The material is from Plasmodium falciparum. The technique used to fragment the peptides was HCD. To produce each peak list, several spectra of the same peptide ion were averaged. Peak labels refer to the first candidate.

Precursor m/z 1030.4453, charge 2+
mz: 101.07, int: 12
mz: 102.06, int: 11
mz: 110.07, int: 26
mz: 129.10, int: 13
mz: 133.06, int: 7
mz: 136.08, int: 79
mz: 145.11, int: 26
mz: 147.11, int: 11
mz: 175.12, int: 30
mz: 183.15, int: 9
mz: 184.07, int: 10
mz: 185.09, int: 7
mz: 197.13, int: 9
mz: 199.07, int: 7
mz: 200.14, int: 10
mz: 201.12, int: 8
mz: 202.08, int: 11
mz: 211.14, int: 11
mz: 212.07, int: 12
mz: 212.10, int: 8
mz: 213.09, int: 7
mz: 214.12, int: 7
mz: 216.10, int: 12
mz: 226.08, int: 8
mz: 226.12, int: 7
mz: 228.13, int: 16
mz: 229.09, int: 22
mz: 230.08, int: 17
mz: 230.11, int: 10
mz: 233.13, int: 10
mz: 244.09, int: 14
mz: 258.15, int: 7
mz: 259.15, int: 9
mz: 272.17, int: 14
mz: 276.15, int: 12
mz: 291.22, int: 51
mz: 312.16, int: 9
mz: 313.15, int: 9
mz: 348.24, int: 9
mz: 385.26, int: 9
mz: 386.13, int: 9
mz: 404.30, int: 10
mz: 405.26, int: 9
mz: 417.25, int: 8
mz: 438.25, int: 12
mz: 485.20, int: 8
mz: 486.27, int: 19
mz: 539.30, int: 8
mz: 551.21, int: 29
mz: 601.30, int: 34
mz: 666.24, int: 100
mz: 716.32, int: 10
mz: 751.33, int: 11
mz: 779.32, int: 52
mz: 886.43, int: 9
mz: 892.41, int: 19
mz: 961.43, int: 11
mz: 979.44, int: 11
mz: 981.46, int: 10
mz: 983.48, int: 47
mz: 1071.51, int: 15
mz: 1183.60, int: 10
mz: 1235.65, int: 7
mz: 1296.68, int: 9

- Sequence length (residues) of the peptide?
  Number of residues: 16.

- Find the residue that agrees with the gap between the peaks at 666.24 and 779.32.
  Here the gap is 113.08, a match for leucine or isoleucine (L/I) with its residue mass of 113.08.

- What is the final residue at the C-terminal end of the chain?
  That is arginine (R).

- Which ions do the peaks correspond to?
  y1+ +R = 175.12; y3+ +IE = 417.25; b1+ +(+144.10)-M = 276.15; b3+ +C(+57.02)D = 551.21; b4+ +D = 666.24; b5+ +L = 779.32; b6+ +L = 892.41; b7+ +S = 979.44; y4-H3PO4+ = 486.27; y5-H3PO4+ = 601.30; y6-H3PO4+ = 716.32; y8-H3PO4+ = 886.43; y9-H3PO4+ = 983.48; y11-H3PO4+ = 1183.60; y12-H3PO4+ = 1296.68; b7-H2O+ = 961.43; a5+ = 751.33; prec-H3PO4++ = 981.46; internal SP = 185.09; internal LS = 201.12; imm(E) = 102.06; cleaved tag = 145.11

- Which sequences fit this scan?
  {"(+144.10)-MC(+57.02)DDLLSPGIDDS(+79.97)IER": 0.99}

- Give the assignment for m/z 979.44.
  The signal at m/z 979.44 is annotated b7+: the first 7 residues (MCDDLLS), charge 1+.

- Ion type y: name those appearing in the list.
  y1 and y3.